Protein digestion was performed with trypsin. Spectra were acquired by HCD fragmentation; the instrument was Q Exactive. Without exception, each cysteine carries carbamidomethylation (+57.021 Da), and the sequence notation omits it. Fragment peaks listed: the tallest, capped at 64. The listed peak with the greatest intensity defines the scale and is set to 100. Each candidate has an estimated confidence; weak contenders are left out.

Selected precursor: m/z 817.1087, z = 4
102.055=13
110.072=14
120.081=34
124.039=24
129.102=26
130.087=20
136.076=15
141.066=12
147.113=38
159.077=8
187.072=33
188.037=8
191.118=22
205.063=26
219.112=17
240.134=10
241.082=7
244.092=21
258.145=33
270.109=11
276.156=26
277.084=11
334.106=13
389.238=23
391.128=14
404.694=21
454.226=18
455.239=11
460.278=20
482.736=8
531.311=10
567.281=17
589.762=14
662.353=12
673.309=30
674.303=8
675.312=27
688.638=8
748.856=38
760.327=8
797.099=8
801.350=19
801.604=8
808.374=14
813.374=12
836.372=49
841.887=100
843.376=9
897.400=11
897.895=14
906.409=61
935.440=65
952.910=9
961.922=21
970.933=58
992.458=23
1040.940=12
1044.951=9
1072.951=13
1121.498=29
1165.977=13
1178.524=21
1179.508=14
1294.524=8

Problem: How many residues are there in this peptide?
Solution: Length: 28 residues.

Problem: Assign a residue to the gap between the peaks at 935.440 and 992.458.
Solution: The gap amounts to 57.018; the matching residue is glycine (G) at residue mass 57.021.

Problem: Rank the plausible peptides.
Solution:
  AFVHW[+31.9898]YVGEGM[+15.9949]EEGEFSEAREDMAALEK: probable

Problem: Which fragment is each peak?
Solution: 147.113 [y1] | 276.156 [y2] | 389.238 [y3] | 460.278 [y4] | 531.311 [y5] | 662.353 [y6] | 567.281 [y10²⁺] | 675.312 [y12²⁺] | 748.856 [y13²⁺] | 813.374 [y14²⁺] | 841.887 [y15²⁺] | 970.933 [y17²⁺] | 1072.951 [y19²⁺] | 1165.977 [y21²⁺] | 219.112 [b2] | 455.239 [b4] | 673.309 [b5] | 836.372 [b6] | 935.440 [b7] | 992.458 [b8] | 1121.498 [b9] | 1178.524 [b10] | 589.762 [b10²⁺] | 129.102 [y1-H2O] | 130.087 [y1-NH3] | 258.145 [y2-H2O] | 897.400 [y16-H2O²⁺] | 897.895 [y16-NH3²⁺] | 961.922 [y17-H2O²⁺] | 191.118 [a2] | 808.374 [a6] | 159.077 [internal-GE-CO] | 187.072 [internal-GE] | 205.063 [internal-GM[+15.9949]] | 244.092 [internal-GEG] | 277.084 [internal-M[+15.9949]E] | 334.106 [internal-EGM[+15.9949]] | 391.128 [internal-GEGM[+15.9949]] | 102.055 [E immonium] | 110.072 [H immonium] | 120.081 [F immonium] | 136.076 [Y immonium]